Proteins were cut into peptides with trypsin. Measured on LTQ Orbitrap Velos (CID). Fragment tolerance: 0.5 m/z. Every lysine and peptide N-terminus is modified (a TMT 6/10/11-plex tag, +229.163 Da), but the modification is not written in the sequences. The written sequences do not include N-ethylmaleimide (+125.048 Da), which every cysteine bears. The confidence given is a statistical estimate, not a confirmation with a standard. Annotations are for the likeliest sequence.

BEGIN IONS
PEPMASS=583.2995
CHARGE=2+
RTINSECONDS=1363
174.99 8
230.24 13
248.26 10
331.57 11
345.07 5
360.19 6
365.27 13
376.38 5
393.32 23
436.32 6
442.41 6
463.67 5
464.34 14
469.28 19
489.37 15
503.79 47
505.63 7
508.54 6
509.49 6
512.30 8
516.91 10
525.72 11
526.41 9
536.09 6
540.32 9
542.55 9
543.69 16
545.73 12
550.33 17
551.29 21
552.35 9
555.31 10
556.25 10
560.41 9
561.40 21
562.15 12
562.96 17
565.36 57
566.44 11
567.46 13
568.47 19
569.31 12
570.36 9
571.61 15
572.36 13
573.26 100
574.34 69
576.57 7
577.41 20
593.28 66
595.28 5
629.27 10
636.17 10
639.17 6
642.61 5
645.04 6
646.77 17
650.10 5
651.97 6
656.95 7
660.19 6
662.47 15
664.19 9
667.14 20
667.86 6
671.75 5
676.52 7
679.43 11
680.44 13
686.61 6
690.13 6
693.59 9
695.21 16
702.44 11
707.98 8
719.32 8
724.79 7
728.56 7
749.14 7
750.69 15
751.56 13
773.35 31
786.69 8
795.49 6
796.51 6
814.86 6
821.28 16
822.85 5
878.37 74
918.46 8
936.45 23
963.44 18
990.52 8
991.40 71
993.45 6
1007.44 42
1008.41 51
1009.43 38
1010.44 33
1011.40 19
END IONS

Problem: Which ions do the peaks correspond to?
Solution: y1 +R at 174.99, y3 +GL at 345.07, y4 +C at 573.26, y5 +E at 702.44, y6 +A at 773.35, b1 +Y at 393.32, b2 +A at 464.34, b3 +E at 593.28, b4 +C at 821.28, b5 +G at 878.37, b6 +L at 991.40, y4-NH3 at 556.25, a1 at 365.27, a2 at 436.32, a3 at 565.36

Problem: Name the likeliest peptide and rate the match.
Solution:
  YAECGLR: 0.99